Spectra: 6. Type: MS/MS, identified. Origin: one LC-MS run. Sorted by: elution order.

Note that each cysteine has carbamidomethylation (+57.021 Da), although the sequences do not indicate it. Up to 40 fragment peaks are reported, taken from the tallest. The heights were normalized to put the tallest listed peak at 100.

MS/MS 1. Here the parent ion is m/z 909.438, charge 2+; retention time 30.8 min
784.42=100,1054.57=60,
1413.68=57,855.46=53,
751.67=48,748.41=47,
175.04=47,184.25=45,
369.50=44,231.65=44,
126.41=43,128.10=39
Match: VTGM(+15.99)TEEAQAGVNPELR [high, 90%]
Monoisotopic mass: 1816.8625 Da | Bonds covered: 4 of 16 | Taxon: Aspergillus brasiliensis
Ions assigned:
| m/z | ion |
|---|---|
| 784.42 | y7 |
| 855.46 | y8 |
| 1054.57 | y10 |
| 1413.68 | y13 |

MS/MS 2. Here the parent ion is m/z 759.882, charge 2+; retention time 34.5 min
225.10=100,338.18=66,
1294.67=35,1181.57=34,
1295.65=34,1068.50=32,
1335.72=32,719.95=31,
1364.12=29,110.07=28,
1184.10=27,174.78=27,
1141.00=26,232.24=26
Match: SHILNTYDEALSR [high, 90%]
Monoisotopic mass: 1517.7474 Da | Bonds covered: 3 of 12 | Taxon: Aspergillus brasiliensis
Ions assigned:
| m/z | ion |
|---|---|
| 110.07 | imm(H) |
| 225.10 | b2 |
| 338.18 | b3 |
| 1068.50 | y9 |
| 1181.57 | y10 |
| 1294.67 | y11 |

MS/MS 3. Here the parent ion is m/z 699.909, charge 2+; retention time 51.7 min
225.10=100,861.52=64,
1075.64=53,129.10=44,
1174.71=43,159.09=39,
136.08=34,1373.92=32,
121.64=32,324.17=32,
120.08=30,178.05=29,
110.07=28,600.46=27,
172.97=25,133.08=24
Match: SHVTLPVIYTIR [high, 90%]
Monoisotopic mass: 1397.8031 Da | Bonds covered: 3 of 11 | Taxon: Aspergillus brasiliensis
Ions assigned:
| m/z | ion |
|---|---|
| 110.07 | imm(H) |
| 136.08 | imm(Y) |
| 225.10 | b2 |
| 324.17 | b3 |
| 861.52 | y7 |
| 1075.64 | y9 |
| 1174.71 | y10 |

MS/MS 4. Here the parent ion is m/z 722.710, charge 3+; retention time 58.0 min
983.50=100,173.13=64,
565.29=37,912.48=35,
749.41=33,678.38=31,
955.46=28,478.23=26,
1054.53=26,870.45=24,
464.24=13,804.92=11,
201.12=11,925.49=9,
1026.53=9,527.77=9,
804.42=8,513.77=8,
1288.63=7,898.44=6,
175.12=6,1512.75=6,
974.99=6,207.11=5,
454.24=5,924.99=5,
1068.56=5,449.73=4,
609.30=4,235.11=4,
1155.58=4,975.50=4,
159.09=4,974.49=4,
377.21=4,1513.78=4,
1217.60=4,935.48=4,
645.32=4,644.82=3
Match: TVPEARPFAEGVYAITSTTR [very high, 99%]
Monoisotopic mass: 2165.1117 Da | Bonds covered: 12 of 19 | Taxon: Aspergillus brasiliensis
Ions assigned:
| m/z | ion |
|---|---|
| 173.13 | a2 |
| 175.12 | y1 |
| 201.12 | b2 |
| 207.11 | internal-YA-CO |
| 235.11 | internal-YA |
| 377.21 | y3 |
| 454.24 | internal-PEAR |
| 464.24 | y4 |
| 565.29 | y5 |
| 678.38 | y6 |
| 749.41 | y7 |
| 870.45 | y16 2+ |
| 912.48 | y8 |
| 974.49 | y18-H2O 2+ |
| 974.99 | y18-NH3 2+ |
| 983.50 | y18 2+ |
| 1068.56 | y10 |
| 1155.58 | b11 |
| 1512.75 | y14 |

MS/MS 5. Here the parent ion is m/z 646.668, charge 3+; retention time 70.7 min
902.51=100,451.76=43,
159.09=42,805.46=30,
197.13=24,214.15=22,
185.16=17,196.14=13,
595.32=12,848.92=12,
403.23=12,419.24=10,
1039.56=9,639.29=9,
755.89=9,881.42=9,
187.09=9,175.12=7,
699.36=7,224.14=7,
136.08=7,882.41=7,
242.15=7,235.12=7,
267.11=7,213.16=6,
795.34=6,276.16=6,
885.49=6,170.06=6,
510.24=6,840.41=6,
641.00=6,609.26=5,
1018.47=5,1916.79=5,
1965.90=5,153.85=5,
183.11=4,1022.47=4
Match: QLWNDLEHPPISYLGR [high, 90%]
Monoisotopic mass: 1936.9795 Da | Bonds covered: 7 of 15 | Taxon: Aspergillus brasiliensis
Ions assigned:
| m/z | ion |
|---|---|
| 136.08 | imm(Y) |
| 159.09 | imm(W) |
| 175.12 | y1 |
| 214.15 | a2 |
| 224.14 | b2-H2O |
| 235.12 | internal-HP |
| 242.15 | b2 |
| 267.11 | internal-EH |
| 403.23 | y7 2+ |
| 451.76 | y8 2+ |
| 510.24 | b8-NH3 2+ |
| 595.32 | y5 |
| 639.29 | b5-H2O |
| 641.00 | prec-NH3 3+ |
| 755.89 | y13 2+ |
| 805.46 | y7 |
| 840.41 | y14-NH3 2+ |
| 848.92 | y14 2+ |
| 881.42 | b7-H2O |
| 882.41 | b7-NH3 |
| 885.49 | y8-NH3 |
| 902.51 | y8 |
| 1018.47 | b8-H2O |
| 1039.56 | y9 |

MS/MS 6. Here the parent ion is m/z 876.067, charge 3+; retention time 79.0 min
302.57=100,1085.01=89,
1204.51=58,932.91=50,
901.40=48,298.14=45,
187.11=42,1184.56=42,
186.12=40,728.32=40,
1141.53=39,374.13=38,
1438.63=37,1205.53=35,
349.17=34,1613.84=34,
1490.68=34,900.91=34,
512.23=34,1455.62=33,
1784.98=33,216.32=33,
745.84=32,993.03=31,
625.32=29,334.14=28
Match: VSEFDAIFYVGGHGPM(+15.99)YDLYSDK [high, 90%]
Monoisotopic mass: 2625.1734 Da | Bonds covered: 7 of 22 | Taxon: Aspergillus brasiliensis
Ions assigned:
| m/z | ion |
|---|---|
| 187.11 | b2 |
| 298.14 | b3-H2O |
| 349.17 | y3 |
| 512.23 | y4 |
| 625.32 | y5 |
| 728.32 | y13 2+ |
| 900.91 | y16-CH4SO 2+ |
| 932.91 | y16 2+ |
| 1204.51 | y10 |
| 1455.62 | y13 |
| 1490.68 | y14-CH4SO |

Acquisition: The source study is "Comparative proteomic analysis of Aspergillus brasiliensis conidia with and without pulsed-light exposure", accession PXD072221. Material from Aspergillus brasiliensis CBS 101740 was analysed. Sample conditions: strain: CBS 101740; material: conidia; treatment: pulsed light; dose: 1.24 J/cm2. For digestion, trypsin was used. Instrument | Q Exactive HF.